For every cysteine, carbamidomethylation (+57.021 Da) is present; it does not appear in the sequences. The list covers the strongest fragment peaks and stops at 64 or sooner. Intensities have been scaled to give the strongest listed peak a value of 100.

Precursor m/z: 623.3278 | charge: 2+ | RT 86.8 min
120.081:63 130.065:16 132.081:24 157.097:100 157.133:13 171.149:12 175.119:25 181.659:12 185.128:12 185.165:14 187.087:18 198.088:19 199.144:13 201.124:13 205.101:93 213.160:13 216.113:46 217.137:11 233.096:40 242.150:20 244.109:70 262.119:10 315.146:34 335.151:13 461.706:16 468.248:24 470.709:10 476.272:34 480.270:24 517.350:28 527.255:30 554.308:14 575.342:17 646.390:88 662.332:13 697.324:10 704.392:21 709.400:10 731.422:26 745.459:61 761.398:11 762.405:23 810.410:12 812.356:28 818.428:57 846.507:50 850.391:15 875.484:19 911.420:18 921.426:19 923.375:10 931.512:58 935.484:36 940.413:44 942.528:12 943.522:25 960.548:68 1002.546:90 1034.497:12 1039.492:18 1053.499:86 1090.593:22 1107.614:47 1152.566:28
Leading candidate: GWALNEVSLEK - confident, 99%
Elemental formula: C56H88N14O18
Calculated monoisotopic mass: 1244.6401 Da
Precursor mass error: +0.8 ppm
Explained intensity: 22%
Backbone bonds with an ion: 6 of 10
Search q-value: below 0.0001
Neutral mass: 1244.641 Da
Explained peaks:
- 216.113: a2
- 244.109: b2
- 315.146: b3
- 476.272: y4
- 575.342: y5
- 704.392: y6
- 818.428: y7
- 931.512: y8
- 1002.546: y9
Further peaks fit a co-eluting peptide: TMIQARPEDAGDVFNTVETIKR [z=4] - y1 175.119, b2 233.096, y4 517.350, y5 646.390, y6 745.459, y7 846.507, y8 960.548, y9 1107.614

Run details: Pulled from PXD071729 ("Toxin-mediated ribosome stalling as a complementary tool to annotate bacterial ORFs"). Taxon: Mycobacterium tuberculosis H37Rv. The proteins had been digested by trypsin. What were the spectra measured on? Orbitrap Eclipse.